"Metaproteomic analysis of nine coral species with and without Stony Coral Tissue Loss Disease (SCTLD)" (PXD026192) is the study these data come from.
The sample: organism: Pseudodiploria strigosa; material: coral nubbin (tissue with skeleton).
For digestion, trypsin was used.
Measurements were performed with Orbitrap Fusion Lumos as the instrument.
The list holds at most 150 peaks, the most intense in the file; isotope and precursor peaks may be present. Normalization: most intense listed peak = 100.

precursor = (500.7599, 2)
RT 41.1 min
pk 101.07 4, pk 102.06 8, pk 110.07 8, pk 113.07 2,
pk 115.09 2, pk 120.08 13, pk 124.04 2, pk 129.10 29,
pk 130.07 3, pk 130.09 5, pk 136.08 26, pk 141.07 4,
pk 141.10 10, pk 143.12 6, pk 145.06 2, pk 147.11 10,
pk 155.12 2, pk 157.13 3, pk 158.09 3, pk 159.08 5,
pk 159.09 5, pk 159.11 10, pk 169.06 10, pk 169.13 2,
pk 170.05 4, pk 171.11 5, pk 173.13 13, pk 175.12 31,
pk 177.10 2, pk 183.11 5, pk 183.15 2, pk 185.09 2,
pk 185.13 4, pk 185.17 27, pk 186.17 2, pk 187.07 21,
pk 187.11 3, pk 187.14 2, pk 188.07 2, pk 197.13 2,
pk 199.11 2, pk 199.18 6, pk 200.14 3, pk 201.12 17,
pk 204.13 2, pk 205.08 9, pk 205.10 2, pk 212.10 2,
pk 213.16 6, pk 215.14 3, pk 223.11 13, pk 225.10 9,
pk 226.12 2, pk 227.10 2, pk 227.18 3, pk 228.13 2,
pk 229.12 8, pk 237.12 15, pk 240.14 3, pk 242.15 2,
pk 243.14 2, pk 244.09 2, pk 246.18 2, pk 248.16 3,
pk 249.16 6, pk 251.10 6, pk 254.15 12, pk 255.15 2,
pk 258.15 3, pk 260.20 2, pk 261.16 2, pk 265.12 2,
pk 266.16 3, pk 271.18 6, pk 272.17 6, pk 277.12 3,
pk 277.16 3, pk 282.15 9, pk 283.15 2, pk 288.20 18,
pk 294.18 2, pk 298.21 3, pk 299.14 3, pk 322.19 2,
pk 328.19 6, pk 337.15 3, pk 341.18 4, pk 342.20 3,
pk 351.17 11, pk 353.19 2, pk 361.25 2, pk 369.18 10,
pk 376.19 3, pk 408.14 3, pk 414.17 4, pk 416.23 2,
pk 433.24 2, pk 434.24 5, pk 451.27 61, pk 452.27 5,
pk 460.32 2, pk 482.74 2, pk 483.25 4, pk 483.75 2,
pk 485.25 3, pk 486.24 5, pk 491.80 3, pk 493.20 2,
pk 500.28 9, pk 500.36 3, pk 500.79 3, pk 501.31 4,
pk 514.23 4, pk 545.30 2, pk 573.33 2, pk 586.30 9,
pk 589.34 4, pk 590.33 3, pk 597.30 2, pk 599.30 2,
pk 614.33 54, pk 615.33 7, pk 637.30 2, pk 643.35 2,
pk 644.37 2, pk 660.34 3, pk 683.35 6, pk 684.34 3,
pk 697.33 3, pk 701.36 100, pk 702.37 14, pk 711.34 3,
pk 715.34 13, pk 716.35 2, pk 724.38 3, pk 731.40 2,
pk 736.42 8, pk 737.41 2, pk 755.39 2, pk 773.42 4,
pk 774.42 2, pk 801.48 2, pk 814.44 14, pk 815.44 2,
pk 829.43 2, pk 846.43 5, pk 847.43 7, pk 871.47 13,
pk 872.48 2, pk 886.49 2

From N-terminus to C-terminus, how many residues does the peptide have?
8 residues in total.

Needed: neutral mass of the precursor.
With 1.00728 as the proton mass, (m/z − 1.00728) × 2 = 999.505 Da.

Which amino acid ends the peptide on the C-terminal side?
Arginine (R)

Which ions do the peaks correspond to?
175.12 → y1 +R
288.20 → y2 +L
451.27 → y3 +Y
614.33 → y4 +Y
701.36 → y5 +S
871.47 → y7 +GL
187.07 → b2 +EG
158.09 → y1-NH3
271.18 → y2-NH3
434.24 → y3-NH3
683.35 → y5-H2O
684.34 → y5-NH3
169.06 → b2-H2O
282.15 → b3-H2O
369.18 → b4-H2O
102.06 → a1
159.08 → a2
143.12 → int. GL-CO
171.11 → int. GL
173.13 → int. LS-CO
183.11 → int. LS-H2O
201.12 → int. LS
223.11 → int. SY-CO
240.14 → int. GLS-H2O
249.16 → int. YL-CO
251.10 → int. SY
258.15 → int. GLS
277.16 → int. YL
414.17 → int. SYY
136.08 → Imm-Y
452.27 → y3 M+1
615.33 → y4 M+1
702.37 → y5 M+1

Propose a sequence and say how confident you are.
EGLSYYLR, probability 0.99

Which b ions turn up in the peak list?
b2.

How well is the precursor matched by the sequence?
Error in ppm: +2.7 (calculated m/z 500.7585).